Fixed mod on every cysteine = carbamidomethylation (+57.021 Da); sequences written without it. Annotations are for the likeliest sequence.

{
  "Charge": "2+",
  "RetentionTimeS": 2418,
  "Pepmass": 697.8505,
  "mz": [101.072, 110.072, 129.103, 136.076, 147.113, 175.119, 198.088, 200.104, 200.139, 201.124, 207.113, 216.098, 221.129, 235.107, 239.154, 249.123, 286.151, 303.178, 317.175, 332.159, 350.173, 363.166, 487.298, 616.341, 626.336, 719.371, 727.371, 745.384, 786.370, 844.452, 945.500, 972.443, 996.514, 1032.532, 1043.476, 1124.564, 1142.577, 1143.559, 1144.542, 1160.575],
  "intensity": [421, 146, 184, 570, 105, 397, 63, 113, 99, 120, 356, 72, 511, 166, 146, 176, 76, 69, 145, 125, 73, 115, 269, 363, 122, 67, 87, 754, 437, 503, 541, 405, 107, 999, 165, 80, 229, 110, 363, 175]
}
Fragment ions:
mz,ion
175.119,y1 +R
303.178,y2 +Q
487.298,y4 +AL
616.341,y5 +E
745.384,y6 +E
844.452,y7 +V
945.500,y8 +T
1032.532,y9 +S
235.107,b2 +YA
363.166,b3 +Q
286.151,y2-NH3
727.371,y6-H2O
1142.577,y10-H2O
1143.559,y10-NH3
207.113,a2
198.088,QS-H2O internal
200.104,AQ internal
201.124,TV internal
216.098,QS internal
101.072,imm Q
136.076,imm Y
Best candidate: YAQSTVEEALQR
ID confidence: 99%
PTMs: none; Calculated mass: 1393.6838 Da; Error: +1.9 ppm; Matched intensity: 64%; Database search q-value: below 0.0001; Precursor neutral mass: 1393.686 Da; Stretches of unproven order: Y1-A2, A9-L10
Probable second peptide in the scan: TFTAWCNSHLR/2 at m/z 696.83, with b2 249.123, b3 350.173, y5 626.336, y6 786.370, y7 972.443

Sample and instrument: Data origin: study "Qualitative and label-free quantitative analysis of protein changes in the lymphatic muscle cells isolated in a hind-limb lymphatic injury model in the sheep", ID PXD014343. The biological source of the sample is Ovis aries. Recorded for this sample: material: primary lymphatic muscle cells (cultured); medium: DMEM high glucose with 10% fetal bovine serum; pooling: cells pooled from three sheep by leg of origin. The proteins had been digested by trypsin. Run on Q Exactive.